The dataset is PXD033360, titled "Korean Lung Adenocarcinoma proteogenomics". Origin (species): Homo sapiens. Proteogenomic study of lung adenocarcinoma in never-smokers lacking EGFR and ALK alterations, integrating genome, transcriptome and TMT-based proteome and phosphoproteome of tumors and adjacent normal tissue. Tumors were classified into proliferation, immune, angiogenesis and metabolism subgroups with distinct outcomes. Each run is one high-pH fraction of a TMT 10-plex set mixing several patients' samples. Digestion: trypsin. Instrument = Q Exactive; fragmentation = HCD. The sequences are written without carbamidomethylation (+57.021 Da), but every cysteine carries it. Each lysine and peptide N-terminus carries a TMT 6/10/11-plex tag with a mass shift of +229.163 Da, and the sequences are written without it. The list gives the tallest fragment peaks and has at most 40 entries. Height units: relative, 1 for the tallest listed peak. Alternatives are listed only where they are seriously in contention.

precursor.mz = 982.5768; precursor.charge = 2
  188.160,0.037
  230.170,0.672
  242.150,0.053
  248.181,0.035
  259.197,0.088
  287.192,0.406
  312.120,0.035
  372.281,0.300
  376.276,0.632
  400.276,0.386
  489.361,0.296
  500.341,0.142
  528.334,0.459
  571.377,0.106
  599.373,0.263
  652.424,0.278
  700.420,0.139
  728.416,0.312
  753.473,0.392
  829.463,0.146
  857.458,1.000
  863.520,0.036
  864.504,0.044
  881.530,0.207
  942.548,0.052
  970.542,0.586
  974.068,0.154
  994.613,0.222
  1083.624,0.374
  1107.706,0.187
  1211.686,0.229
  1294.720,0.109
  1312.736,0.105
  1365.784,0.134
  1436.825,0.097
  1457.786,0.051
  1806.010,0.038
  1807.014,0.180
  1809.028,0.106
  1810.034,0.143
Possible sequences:
* GIQAEEILQTYLK	high, 99%
PTMs: only the fixed ones | Molecular formula: C84[13C]8H152N18[15N]2O26 | Monoisotopic mass: 1963.1396 Da | Intensity explained: 94% | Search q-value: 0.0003 | Precursor neutral mass: 1963.139 Da | Stretches of unproven order: none
Labelled peaks:
230.17: tag ion
242.15: int. IQ
259.20: a_1
287.19: b_1
372.28: a_2
376.28: y_1
400.28: b_2
489.36: y_2
500.34: a_3
528.33: b_3
571.38: a_4
599.37: b_4
652.42: y_3
700.42: a_5
728.42: b_5
753.47: y_4
829.46: a_6
857.46: b_6
863.52: y_5-H2O
864.50: y_5-NH3
881.53: y_5
942.55: a_7
970.54: b_7
974.07: p-NH3++
994.61: y_6
1083.62: b_8
1107.71: y_7
1211.69: b_9
1294.72: b_10-H2O
1312.74: b_10
1365.78: y_9
1436.83: y_10
1457.79: b_11-H2O